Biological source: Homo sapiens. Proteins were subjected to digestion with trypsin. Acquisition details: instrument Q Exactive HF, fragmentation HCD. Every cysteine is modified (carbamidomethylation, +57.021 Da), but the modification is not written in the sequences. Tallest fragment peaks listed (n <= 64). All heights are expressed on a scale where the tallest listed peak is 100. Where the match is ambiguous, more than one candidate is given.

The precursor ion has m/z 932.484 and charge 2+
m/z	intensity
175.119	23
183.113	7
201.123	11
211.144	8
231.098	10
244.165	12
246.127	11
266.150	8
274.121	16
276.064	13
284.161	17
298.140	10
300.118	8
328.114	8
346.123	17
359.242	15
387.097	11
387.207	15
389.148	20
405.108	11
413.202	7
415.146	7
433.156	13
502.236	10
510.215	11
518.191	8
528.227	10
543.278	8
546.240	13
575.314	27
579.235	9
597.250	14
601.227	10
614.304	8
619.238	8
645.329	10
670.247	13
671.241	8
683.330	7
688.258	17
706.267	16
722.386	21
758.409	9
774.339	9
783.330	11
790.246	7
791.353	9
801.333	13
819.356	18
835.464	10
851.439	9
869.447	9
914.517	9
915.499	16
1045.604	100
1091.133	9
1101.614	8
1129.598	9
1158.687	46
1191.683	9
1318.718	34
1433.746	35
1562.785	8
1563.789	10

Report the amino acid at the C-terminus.
Arginine, written R.

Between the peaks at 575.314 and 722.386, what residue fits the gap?
The spacing of 147.072 matches phenylalanine (F), whose residue mass is 147.068.

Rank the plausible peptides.
LSTEDCLIPLFSEALR (confidence 0.99)

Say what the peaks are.
m/z 175.119: y1
m/z 183.113: b2-H2O
m/z 201.123: b2
m/z 211.144: internal IP
m/z 231.098: internal TE
m/z 246.127: internal CL-CO
m/z 274.121: internal CL
m/z 276.064: internal DC
m/z 284.161: b3-H2O
m/z 328.114: internal TED-H2O
m/z 346.123: internal TED
m/z 359.242: y3
m/z 387.097: internal EDC-H2O
m/z 387.207: internal CLI
m/z 389.148: internal DCL
m/z 405.108: internal EDC
m/z 413.202: b4-H2O
m/z 433.156: internal STED
m/z 502.236: internal DCLI
m/z 518.191: internal EDCL
m/z 528.227: b5-H2O
m/z 546.240: b5
m/z 575.314: y5
m/z 688.258: b6-H2O
m/z 706.267: b6
m/z 722.386: y6
m/z 819.356: b7
m/z 835.464: y7
m/z 914.517: y8-H2O
m/z 915.499: y8-NH3
m/z 1045.604: y9
m/z 1158.687: y10
m/z 1318.718: y11
m/z 1433.746: y12
m/z 1562.785: y13
m/z 1563.789: y13 isotope

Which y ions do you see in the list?
y1, y3, y5, y6, y7, y9, y10, y11, y12 and y13.

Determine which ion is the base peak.
At m/z 1045.604: y9, corresponding to the last 9 residues (IPLFSEALR), charge 1+.

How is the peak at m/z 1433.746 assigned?
m/z 1433.746: y12, the last 12 residues (DCLIPLFSEALR), charge 1+.

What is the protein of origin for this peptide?
Serine/threonine-protein kinase SMG1 (SMG1, Q96Q15), residues 1368 to 1383.